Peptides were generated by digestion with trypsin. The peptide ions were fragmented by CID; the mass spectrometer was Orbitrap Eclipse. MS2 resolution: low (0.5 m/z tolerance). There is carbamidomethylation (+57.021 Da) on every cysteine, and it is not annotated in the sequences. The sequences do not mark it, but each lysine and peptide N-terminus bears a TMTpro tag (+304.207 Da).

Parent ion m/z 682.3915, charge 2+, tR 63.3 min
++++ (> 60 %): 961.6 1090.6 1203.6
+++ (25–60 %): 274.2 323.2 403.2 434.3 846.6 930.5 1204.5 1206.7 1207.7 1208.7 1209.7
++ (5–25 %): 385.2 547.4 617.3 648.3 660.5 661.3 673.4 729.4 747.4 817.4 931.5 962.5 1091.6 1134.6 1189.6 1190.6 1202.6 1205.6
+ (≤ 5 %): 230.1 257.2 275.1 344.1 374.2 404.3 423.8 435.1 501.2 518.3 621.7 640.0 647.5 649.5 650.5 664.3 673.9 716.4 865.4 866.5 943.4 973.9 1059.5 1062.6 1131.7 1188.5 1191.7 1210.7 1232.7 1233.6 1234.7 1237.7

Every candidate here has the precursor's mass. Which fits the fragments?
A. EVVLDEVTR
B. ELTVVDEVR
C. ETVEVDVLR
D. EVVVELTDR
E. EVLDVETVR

ELTVVDEVR, listed as B. Counting the matched b and y ions gives 3 for A, 15 for B, 3 for C, 4 for D and 5 for E.

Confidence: 0.99
Identified fragments:
961.6 → b6+
1090.6 → b7+
403.2 → y3+
274.2 → y2+
930.5 → y8+
846.6 → b5+
434.3 → b1+
747.4 → b4+
673.4 → precursor-H2O++
1189.6 → b8+
1091.6 → b7+ iso1
547.4 → b2+
817.4 → y7+
962.5 → b6+ iso1
648.3 → b3+
385.2 → y3-H2O+
729.4 → b4-H2O+
931.5 → y8+ iso1
617.3 → y5+
1190.6 → b8+ iso1
716.4 → y6+
501.2 → y4-NH3+
435.1 → b1+ iso1
257.2 → y2-NH3+
518.3 → y4+
404.3 → y3+ iso1
649.5 → b3+ iso1